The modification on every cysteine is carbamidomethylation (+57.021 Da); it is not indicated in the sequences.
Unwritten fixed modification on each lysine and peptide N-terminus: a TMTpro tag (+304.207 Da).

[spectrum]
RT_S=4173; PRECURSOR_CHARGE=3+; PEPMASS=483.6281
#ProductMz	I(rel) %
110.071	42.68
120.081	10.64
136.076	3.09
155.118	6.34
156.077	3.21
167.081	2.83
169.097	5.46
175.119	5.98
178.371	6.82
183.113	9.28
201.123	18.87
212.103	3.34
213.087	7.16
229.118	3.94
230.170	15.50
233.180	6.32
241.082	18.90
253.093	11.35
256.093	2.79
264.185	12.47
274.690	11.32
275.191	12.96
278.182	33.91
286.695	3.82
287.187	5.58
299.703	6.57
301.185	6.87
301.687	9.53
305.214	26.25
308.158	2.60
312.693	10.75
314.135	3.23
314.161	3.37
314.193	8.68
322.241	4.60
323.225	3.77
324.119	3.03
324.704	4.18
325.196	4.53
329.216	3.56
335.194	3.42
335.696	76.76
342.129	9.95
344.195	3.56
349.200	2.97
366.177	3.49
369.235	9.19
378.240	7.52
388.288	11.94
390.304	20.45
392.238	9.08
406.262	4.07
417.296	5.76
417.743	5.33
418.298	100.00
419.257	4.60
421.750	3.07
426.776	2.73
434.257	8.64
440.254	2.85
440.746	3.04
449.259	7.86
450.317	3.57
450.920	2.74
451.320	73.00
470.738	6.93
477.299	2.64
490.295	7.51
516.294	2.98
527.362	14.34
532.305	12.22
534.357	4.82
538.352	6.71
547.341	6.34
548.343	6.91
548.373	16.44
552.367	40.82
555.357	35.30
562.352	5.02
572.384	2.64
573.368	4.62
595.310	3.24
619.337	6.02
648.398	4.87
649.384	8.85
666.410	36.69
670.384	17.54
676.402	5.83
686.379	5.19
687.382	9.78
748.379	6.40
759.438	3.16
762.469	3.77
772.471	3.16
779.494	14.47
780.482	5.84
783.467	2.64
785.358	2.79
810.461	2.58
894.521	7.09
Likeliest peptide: LHN[+0.9840]LNTK (99%)
Modified residues: deamidation on N3 | Elemental formula: C52[13C]14H111N13[15N]4O18 | Error: -1.3 ppm | Cleavages seen: 6 of 6 | Residues whose order the peaks leave open: none
What each peak is: 110.071: imm H; 201.123: N[+0.9840]L-CO internal; 229.118: N[+0.9840]L internal; 253.093: HN[+0.9840] internal; 278.182: b2++; 305.214: tag ion; 324.704: y3-H2O++; 325.196: y3-NH3++; 335.696: b3++; 366.177: HN[+0.9840]L internal; 390.304: a1; 392.238: b4++; 418.298: b1; 440.254: b5-H2O++; 440.746: b5-NH3++; 449.259: b5++; 451.320: y1; 516.294: y6++; 527.362: a2; 534.357: y2-H2O; 552.367: y2; 555.357: b2; 648.398: y3-H2O; 649.384: y3-NH3; 666.410: y3; 670.384: b3; 762.469: y4-NH3; 779.494: y4; 783.467: b4; 894.521: y5

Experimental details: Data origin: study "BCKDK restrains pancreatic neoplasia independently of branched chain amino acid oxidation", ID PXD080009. The analysed material came from Mus musculus. Recorded for this sample: material: pancreas tissue; extract: phosphopeptide enrichment (Fe-NTA). Digestion enzyme: trypsin. Spectra from Orbitrap Fusion Lumos, fragmentation method HCD.